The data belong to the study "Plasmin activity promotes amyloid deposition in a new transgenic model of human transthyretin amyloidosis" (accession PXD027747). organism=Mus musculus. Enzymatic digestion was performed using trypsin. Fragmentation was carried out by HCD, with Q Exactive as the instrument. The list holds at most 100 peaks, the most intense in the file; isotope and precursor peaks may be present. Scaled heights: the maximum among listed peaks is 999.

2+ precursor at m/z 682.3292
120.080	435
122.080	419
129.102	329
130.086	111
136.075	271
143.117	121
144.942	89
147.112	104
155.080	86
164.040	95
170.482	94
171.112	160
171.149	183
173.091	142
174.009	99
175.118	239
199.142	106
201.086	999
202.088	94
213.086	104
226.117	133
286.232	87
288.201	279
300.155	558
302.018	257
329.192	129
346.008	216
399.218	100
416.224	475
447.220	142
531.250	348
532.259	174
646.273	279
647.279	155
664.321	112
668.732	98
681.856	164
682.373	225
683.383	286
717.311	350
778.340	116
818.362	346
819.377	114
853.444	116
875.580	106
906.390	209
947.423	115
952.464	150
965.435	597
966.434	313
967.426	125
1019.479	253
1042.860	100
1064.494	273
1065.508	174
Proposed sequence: VAIDFTASN[+0.9840]GDPR
Assignment confidence: medium
Other possibilities: n/a
Precursor neutral mass: 1362.644 Da
Peaks accounted for: 120.080: immonium F | 143.117: a2 | 171.112: b2 | 175.118: y1 | 300.155: internal AID | 399.218: b4 | 447.220: internal AIDF | 646.273: y6 | 647.279: y6 iso1 | 717.311: y7 | 818.362: y8 | 947.423: y9-H2O | 965.435: y9 | 966.434: y9 iso1